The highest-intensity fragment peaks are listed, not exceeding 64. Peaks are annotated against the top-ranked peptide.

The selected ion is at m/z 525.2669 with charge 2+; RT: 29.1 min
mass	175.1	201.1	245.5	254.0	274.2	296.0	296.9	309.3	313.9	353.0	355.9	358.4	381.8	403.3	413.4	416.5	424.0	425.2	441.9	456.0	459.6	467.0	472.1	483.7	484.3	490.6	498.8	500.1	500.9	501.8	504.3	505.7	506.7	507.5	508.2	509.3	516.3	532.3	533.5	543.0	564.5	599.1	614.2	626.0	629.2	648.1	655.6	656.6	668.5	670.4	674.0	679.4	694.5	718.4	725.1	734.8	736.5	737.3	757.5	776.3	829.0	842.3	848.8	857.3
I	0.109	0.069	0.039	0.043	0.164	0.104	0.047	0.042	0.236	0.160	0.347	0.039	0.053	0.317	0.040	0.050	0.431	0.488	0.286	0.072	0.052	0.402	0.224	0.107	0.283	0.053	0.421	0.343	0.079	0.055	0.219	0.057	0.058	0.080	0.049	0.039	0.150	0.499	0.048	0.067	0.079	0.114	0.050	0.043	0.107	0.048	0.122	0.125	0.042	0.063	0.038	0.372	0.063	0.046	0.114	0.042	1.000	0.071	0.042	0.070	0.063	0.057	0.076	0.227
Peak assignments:
ion	m/z
y1 +R	175.1
y2 +V	274.2
y3 +E	403.3
y4 +E	532.3
y5 +F	679.4
y6 +G	736.5
y7^2+ +L	425.2
b2 +EA	201.1
b7	776.3
y6-H2O	718.4
p-H2O^2+	516.3
y4 13C	533.5
y6 13C	737.3
Top hit: EALGFEEVR
Reliability: 0.99
Close rivals: none found
Calculated mass: 1048.5189 Da
Matched intensity: 36%
Bonds covered: 7 of 8
Measured neutral mass: 1048.519 Da
Residues the ladder does not order: E1-A2

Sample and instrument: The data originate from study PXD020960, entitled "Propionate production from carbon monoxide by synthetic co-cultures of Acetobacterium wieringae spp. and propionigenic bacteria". Species in the dataset: Acetobacterium wieringae and Anaerotignum neopropionicum DSM 3847. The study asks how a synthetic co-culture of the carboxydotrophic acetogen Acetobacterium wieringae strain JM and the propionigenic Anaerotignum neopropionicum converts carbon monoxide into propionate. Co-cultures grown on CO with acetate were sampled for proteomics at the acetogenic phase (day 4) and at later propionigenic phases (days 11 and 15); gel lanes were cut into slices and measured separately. The sample: strain: Acetobacterium wieringae strain JM + Anaerotignum neopropionicum DSM 3847; material: cell pellet; treatment: carbon monoxide with 20 mM acetate; medium: basal medium with 1 mM formate, 0.1 g/L yeast extract, 20 mM acetate, CO/N2/CO2 (50:30:20) headspace; time: day 15; extract: SDS lysate, in-gel trypsin digest; fraction: gel slice 4. Protein digestion was performed with trypsin. Instrument used: LTQ Orbitrap. Fragmentation used: CID. Low-resolution MS/MS; allow 0.5 m/z on fragment masses.